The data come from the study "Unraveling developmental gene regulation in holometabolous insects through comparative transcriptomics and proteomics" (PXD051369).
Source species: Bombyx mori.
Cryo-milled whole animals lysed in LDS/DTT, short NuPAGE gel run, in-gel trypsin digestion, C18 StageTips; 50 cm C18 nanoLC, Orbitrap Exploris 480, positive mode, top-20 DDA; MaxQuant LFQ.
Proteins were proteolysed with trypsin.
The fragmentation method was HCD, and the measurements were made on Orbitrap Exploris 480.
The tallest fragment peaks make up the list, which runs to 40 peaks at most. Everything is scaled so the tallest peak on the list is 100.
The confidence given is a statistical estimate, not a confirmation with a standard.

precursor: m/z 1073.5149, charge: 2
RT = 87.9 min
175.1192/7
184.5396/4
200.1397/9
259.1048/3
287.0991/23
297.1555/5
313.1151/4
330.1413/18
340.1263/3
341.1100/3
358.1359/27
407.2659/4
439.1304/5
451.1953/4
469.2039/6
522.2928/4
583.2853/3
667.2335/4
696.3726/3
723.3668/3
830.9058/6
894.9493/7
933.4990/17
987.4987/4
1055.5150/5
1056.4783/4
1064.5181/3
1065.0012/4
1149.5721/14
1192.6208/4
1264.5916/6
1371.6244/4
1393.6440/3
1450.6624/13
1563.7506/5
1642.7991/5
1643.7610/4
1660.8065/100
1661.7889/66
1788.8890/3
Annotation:
* 175.12 = y1+
* 723.37 = y6+
* 933.50 = y8+
* 1149.57 = y10+
* 1264.59 = y11+
* 1393.64 = y12+
* 1450.66 = y13+
* 1563.75 = y14+
* 1660.81 = y15+
* 830.91 = y15++
* 1788.89 = y16+
* 894.95 = y16++
* 987.50 = y18++
* 287.10 = b3+
* 358.14 = b4+
* 583.29 = b6+
* 696.37 = b7+
* 1642.80 = y15-H2O+
* 1643.76 = y15-NH3+
* 340.13 = b4-H2O+
* 341.11 = b4-NH3+
* 469.20 = b5-NH3+
* 259.10 = a3+
* 330.14 = a4+
* 1064.52 = p-H2O++
* 1065.00 = p-NH3++
* 200.14 = internal-AK
Best match: GDNAKPLGEDSEPLGGFTWR
Match probability: 99%
Molecular formula: C94H140N26O32
Precursor error: +1.2 ppm
Matched intensity: 72%
Bonds covered: 12 of 19
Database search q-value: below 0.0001
Source protein: GB1/RHD3-type G domain-containing protein (101742225, A0A8R1WMJ9)
Location: 74-93
Observed mass: 2145.015 Da